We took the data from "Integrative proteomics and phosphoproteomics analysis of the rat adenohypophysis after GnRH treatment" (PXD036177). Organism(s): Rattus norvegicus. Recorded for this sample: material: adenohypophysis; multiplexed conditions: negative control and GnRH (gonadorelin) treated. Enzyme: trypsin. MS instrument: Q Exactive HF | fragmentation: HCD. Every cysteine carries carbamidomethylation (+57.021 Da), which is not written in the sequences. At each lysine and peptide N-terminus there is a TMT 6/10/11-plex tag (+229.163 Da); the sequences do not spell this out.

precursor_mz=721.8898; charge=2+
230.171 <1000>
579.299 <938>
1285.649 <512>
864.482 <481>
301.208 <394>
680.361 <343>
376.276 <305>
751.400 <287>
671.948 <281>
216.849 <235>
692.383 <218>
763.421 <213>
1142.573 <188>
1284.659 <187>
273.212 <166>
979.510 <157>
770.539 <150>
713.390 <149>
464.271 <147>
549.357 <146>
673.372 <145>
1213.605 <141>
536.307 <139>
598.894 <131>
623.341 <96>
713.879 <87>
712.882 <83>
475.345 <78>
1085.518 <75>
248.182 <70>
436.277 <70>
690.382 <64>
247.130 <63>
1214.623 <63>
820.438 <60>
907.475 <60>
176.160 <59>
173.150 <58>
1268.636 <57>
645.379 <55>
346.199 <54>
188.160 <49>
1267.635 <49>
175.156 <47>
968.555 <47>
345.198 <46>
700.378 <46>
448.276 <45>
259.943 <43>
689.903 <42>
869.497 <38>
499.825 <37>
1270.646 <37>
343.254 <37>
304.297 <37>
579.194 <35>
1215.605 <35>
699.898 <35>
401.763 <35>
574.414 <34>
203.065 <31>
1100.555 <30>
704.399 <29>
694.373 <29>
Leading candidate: AYDLAGSCK
ID confidence: secure, 99%
Alternative assignments: n/a
PTMs: only the fixed ones
Molecular formula: C57[13C]8H105N13[15N]2O19S
Error: +0.7 ppm
Bond coverage: 8 of 8
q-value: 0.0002
Measured neutral mass: 1441.765 Da
Order not fixed by the main ion series: none
Peak annotations: {"376.28": "y1", "536.31": "y2", "623.34": "y3", "680.36": "y4", "751.40": "y5", "864.48": "y6", "979.51": "y7", "1142.57": "y8", "301.21": "b1", "464.27": "b2", "579.30": "b3", "692.38": "b4", "763.42": "b5", "820.44": "b6", "907.48": "b7", "273.21": "a1", "436.28": "a2", "712.88": "parent-H2O(2+)", "230.17": "tag ion"}